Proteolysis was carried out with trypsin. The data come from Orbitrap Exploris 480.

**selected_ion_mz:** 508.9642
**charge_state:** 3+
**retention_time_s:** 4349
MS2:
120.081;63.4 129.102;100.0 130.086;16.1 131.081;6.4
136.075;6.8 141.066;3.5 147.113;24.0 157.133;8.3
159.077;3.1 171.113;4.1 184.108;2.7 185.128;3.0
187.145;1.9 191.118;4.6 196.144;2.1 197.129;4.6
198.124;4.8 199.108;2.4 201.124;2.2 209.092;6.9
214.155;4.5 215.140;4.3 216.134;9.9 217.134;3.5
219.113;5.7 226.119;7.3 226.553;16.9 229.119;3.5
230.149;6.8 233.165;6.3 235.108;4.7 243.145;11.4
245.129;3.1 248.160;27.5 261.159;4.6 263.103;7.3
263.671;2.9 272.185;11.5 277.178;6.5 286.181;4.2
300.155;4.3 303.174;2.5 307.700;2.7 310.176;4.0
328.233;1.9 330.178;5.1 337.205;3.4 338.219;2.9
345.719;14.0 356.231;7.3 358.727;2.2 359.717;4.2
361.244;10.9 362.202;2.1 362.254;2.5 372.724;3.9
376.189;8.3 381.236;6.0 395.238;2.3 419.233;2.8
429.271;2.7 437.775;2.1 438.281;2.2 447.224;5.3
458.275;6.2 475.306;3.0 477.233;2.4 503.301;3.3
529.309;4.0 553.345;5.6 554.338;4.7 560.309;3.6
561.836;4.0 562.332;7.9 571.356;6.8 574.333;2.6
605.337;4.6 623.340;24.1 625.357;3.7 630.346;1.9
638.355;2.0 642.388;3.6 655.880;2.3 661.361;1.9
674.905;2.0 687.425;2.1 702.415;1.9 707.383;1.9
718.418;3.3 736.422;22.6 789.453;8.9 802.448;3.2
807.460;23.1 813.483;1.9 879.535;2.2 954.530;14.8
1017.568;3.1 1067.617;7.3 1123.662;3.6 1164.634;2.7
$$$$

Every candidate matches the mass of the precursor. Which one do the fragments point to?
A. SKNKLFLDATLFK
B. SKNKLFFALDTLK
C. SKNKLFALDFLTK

Option C. Series b and y, matched ions: 12 for A, 13 for B and 19 for C.

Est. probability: 0.99
Assignments: 147.11 [y_1], 248.16 [y_2], 361.24 [y_3], 623.34 [y_5], 736.42 [y_6], 807.46 [y_7], 954.53 [y_8], 1067.62 [y_9], 216.13 [b_2], 330.18 [b_3], 458.28 [b_4], 571.36 [b_5], 286.18 [b_5++], 718.42 [b_6], 359.72 [b_6++], 789.45 [b_7], 395.24 [b_7++], 1017.57 [b_9], 1164.63 [b_10], 129.10 [y_1-H2O], 130.09 [y_1-NH3], 230.15 [y_2-H2O], 198.12 [b_2-H2O], 199.11 [b_2-NH3], 553.35 [b_5-H2O], 277.18 [b_5-H2O++], 157.13 [int. AL-CO], 185.13 [int. AL], 187.15 [int. LT-CO], 191.12 [int. FA-CO], 197.13 [int. LT-H2O], 201.12 [int. LD-CO], 215.14 [int. LT], 219.11 [int. FA], 229.12 [int. LD], 233.17 [int. LF-CO], 235.11 [int. DF-CO], 243.15 [int. KN], 261.16 [int. LF], 263.10 [int. DF], 300.16 [int. ALD], 356.23 [int. NKL], 376.19 [int. LDF], 447.22 [int. FALD], 477.23 [int. DFLT], 503.30 [int. NKLF], 120.08 [immonium F]